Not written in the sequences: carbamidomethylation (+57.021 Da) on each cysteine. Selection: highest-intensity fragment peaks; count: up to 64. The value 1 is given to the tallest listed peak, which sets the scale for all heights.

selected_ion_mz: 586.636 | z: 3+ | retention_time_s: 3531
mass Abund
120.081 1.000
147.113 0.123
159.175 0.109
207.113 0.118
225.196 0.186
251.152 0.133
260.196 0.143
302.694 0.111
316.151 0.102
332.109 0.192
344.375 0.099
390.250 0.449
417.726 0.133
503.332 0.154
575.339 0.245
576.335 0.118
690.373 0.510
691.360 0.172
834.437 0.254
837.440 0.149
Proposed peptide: [+26.0157]-IIHLTDDSFDTDVLK
Confidence: high, 90%
PTMs: an acetaldehyde adduct on the N-terminus
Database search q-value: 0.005
Protein's organism: Escherichia coli
Observed mass: 1756.886 Da
Residues the ladder does not order: I1-H3, T11-V13
Peak identities: {"120.081": "imm(F)", "690.373": "y6", "390.250": "b3", "834.437": "b7", "575.339": "y5", "332.109": "int(TDD)", "225.196": "a2", "503.332": "b4", "837.440": "y7", "260.196": "y2", "417.726": "b7^2+", "251.152": "int(IH)", "147.113": "y1", "302.694": "b5^2+", "316.151": "int(TDV)"}

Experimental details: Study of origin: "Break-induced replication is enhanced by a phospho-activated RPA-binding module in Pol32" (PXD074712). Species in the dataset: Escherichia coli and Saccharomyces cerevisiae. Sample details: material: recombinant Trx-Pol32 RBM (aa 248-264) fusion protein expressed in E. coli; treatment: in vitro kinase reaction with TAP-tagged Cdc7. The proteins were cleaved with trypsin. The fragmentation method was HCD, and the measurements were made on Orbitrap Exploris 480.